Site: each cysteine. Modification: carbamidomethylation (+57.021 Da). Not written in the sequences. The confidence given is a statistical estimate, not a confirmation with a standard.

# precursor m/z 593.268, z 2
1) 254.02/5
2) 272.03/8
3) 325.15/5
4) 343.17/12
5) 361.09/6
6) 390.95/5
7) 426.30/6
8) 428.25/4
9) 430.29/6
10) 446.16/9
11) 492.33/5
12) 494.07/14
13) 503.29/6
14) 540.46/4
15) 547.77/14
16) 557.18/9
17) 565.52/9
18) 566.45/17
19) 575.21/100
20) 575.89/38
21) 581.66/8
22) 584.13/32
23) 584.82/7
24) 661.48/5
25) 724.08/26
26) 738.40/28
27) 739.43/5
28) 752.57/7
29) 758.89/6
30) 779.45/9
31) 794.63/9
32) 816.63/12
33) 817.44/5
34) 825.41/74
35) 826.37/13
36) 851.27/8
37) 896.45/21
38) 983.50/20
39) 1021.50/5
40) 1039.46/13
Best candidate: N[Deamidated]SSASYEEAVK
Confidence: very high, 98%
Modified residues: deamidation on N1
Elemental formula: C49H76N12O22
Monoisotopic mass: 1184.5197 Da
Matched intensity: 62%
Backbone bonds with an ion: 7 of 10
Protein: Uncharacterized lipoprotein YcdA (ycdA, O34538)
Location: 291-301
Species: Bacillus subtilis
Observed mass: 1184.521 Da
Residues whose order the peaks leave open: N1-S2, E8-V10
Fragment ions:
1) 254.02/5 <none>
2) 272.03/8 <b3-H2O+>
3) 325.15/5 <none>
4) 343.17/12 <b4-H2O+>
5) 361.09/6 <b4+>
6) 390.95/5 <none>
7) 426.30/6 <none>
8) 428.25/4 <y4-H2O+>
9) 430.29/6 <b5-H2O+>
10) 446.16/9 <y4+>
11) 492.33/5 <y9++>
12) 494.07/14 <none>
13) 503.29/6 <none>
14) 540.46/4 <none>
15) 547.77/14 <none>
16) 557.18/9 <none>
17) 565.52/9 <none>
18) 566.45/17 <none>
19) 575.21/100 <y5+>
20) 575.89/38 <none>
21) 581.66/8 <none>
22) 584.13/32 <parent-H2O++>
23) 584.82/7 <none>
24) 661.48/5 <none>
25) 724.08/26 <none>
26) 738.40/28 <y6+>
27) 739.43/5 <y6+ M+1>
28) 752.57/7 <none>
29) 758.89/6 <none>
30) 779.45/9 <none>
31) 794.63/9 <none>
32) 816.63/12 <none>
33) 817.44/5 <none>
34) 825.41/74 <y7+>
35) 826.37/13 <y7+ M+1>
36) 851.27/8 <b8-H2O+>
37) 896.45/21 <y8+>
38) 983.50/20 <y9+>
39) 1021.50/5 <b10-H2O+>
40) 1039.46/13 <b10+>

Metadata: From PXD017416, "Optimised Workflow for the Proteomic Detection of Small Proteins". Taxon: Bacillus subtilis subsp. subtilis str. 168. Protein cleavage by trypsin. Fragmentation: CID. Fragment m/z values are accurate only to about 0.5.